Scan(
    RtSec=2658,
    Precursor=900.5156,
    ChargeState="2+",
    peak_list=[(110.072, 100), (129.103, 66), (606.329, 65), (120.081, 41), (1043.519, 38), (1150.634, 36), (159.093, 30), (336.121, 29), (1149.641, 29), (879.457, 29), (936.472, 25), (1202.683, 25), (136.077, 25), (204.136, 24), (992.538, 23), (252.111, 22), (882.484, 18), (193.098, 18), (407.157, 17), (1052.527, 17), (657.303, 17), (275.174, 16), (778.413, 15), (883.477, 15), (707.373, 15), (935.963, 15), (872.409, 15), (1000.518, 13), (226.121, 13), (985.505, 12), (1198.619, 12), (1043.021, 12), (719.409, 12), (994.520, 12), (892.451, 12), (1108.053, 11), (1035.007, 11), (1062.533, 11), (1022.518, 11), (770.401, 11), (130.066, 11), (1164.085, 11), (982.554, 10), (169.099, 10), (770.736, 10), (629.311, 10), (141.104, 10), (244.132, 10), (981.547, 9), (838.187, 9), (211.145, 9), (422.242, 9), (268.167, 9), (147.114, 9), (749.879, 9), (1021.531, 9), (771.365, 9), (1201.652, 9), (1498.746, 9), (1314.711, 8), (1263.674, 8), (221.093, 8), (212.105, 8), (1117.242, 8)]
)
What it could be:
  SLATLIAAEKDIADLAGK, probability 70%
  FHESRILVIGSTLAAGK picked at isotope +1, probability 10%
Neutral mass: 1799.017 Da
Fragment assignments under the best match: 129.103 -> y1-H2O+, 147.114 -> y1+, 204.136 -> y2+, 275.174 -> y3+, 1201.652 -> y12+
Looks chimeric with: KKYDLSFSTGAWNPLLTAFDVQAK, charge 3, m/z 900.81; its peaks: 707.373 -> y6+, 778.413 -> y7+, 879.457 -> y8+, 1198.619 -> b11+, 1202.683 -> y11+, 1498.746 -> b13+

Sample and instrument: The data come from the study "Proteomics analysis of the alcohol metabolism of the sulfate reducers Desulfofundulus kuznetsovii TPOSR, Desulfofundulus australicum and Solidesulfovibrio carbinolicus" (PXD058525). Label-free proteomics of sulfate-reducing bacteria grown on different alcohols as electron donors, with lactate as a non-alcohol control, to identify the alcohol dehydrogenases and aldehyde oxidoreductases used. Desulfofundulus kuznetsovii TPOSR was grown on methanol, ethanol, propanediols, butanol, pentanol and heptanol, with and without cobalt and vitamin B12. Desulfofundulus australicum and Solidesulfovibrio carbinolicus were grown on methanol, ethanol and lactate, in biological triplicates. The sample: material: cells; genotype: wild type; treatment: electron donor: methanol; dose: 20 mM; medium: sulfate basal medium with cobalt and vitamin B12; time: mid-exponential phase. Protein digestion was performed with trypsin. Fragment spectra were generated by HCD and measured on Orbitrap Exploris 480.